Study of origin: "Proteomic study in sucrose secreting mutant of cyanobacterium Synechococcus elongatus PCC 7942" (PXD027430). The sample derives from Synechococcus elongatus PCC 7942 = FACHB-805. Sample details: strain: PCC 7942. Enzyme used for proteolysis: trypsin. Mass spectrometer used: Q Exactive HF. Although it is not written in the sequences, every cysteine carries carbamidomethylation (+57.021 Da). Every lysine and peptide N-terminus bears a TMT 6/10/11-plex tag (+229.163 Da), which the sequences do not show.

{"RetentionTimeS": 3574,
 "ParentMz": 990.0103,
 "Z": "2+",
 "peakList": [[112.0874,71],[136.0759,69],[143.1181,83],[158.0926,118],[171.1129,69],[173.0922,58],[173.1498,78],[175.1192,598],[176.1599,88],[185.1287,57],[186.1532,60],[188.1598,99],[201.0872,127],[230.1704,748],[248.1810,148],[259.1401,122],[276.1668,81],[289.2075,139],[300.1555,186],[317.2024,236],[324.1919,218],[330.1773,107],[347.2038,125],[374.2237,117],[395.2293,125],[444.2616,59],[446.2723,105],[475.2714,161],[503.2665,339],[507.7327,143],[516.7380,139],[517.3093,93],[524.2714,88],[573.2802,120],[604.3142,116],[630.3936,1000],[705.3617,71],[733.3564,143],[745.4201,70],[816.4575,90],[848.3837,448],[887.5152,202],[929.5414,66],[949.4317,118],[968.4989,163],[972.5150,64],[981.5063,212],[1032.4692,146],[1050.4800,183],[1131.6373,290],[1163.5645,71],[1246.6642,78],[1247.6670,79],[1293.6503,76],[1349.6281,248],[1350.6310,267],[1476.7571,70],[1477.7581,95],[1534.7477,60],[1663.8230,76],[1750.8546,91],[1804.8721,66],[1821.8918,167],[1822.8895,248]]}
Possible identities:
1. SGETEDTTIADLAVATR 0.99
Mods: only the fixed ones
Calculated monoisotopic mass: 1978.0058 Da
Mass error: +0.1 ppm
Intensity explained: 73%
Protein match: Enolase (eno, Q31QJ8)
Location: 369-385
Species: Synechococcus elongatus
Residues the ladder does not order: none
Fragment annotation: 175.1192 y1; 276.1668 y2; 347.2038 y3; 446.2723 y4; 517.3093 y5; 630.3936 y6; 745.4201 y7; 816.4575 y8; 929.5414 y9; 1131.6373 y11; 1246.6642 y12; 1476.7571 y14; 317.2024 b1; 374.2237 b2; 503.2665 b3; 604.3142 b4; 733.3564 b5; 848.3837 b6; 949.4317 b7; 1050.4800 b8; 1163.5645 b9; 1349.6281 b11; 158.0926 y1-NH3; 259.1401 y2-NH3; 330.1773 y3-NH3; 1032.4692 b8-H2O; 289.2075 a1; 475.2714 a3; 705.3617 a5; 981.5063 p-NH3++; 143.1181 AV-CO internal; 171.1129 AV internal; 173.0922 AT internal; 185.1287 IA internal; 300.1555 IAD internal; 112.0874 R-NH3 immonium; 230.1704 intact tag; 1247.6670 y12 isotope; 1350.6310 b11 isotope; 1477.7581 y14 isotope